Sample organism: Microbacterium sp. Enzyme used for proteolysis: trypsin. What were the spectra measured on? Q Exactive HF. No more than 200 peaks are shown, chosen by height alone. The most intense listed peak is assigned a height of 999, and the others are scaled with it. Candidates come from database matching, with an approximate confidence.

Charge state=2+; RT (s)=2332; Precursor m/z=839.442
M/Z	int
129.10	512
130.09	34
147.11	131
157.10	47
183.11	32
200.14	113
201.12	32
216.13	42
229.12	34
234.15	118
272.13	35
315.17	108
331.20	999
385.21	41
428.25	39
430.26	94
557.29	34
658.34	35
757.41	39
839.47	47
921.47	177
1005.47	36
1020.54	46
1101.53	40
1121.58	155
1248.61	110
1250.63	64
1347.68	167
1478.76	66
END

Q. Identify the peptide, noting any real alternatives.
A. AKDLETVSGAEFVPSK
ID confidence: 0.99

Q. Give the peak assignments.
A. 129.10 = y1-H2O, 130.09 = y1-NH3, 147.11 = y1, 183.11 = b2-NH3, 200.14 = b2, 201.12 = internal TV, 216.13 = y2-H2O, 229.12 = internal DL, 234.15 = y2, 315.17 = b3, 331.20 = y3, 428.25 = b4, 430.26 = y4, 557.29 = b5, 658.34 = b6, 757.41 = b7, 921.47 = y9, 1020.54 = y10, 1101.53 = b11, 1121.58 = y11, 1248.61 = b12, 1250.63 = y12, 1347.68 = b13

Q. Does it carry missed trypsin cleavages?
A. The chain stayed uncut after K2, which makes 1.